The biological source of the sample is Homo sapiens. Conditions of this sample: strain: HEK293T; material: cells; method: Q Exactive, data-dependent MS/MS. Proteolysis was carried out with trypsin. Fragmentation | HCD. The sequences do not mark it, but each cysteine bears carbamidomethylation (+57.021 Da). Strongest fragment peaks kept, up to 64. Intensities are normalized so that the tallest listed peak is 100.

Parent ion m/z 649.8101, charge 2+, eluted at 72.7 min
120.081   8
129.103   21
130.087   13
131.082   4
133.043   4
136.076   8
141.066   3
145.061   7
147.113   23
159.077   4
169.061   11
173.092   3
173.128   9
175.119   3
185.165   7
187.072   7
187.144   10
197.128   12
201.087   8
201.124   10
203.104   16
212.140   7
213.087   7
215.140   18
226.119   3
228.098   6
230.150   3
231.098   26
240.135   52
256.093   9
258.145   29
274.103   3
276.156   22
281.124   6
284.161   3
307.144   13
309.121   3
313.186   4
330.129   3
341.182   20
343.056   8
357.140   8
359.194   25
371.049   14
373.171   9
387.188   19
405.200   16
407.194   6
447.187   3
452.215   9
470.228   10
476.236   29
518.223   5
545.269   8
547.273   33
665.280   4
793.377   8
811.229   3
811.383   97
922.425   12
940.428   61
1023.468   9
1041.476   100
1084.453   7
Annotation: y1 = 147.113 | y2 = 276.156 | y3 = 405.200 | y4 = 476.236 | y5 = 547.273 | y7 = 811.383 | y8 = 940.428 | y9 = 1041.476 | b2 = 145.061 | b3 = 258.145 | b4 = 359.194 | b10 = 1023.468 | y1-H2O = 129.103 | y1-NH3 = 130.087 | y3-H2O = 387.188 | y7-H2O = 793.377 | y8-H2O = 922.425 | b3-H2O = 240.135 | b4-H2O = 341.182 | b5-H2O = 470.228 | a3 = 230.150 | internal TA = 173.092 | internal SI-CO = 173.128 | internal IT-CO = 187.144 | internal IT-H2O = 197.128 | internal AE = 201.087 | internal SI = 201.124 | internal TE-CO = 203.104 | internal TE-H2O = 213.087 | internal IT = 215.140 | internal TE = 231.098 | internal AEE = 330.129 | internal TAAE = 373.171 | internal YTAA = 407.194 | immonium Y = 136.076
Ranked matches:
1) GSITEYTAAEEK (99%)
Theoretical neutral mass: 1297.6038 Da
Explained intensity: 81%
Bonds covered: 9 of 11
Protein: BCL2/adenovirus E1B 19 kDa protein-interacting protein 2 (BNIP2, Q12982)
Location: 113-124
Taxon: Homo sapiens
Measured neutral mass: 1297.606 Da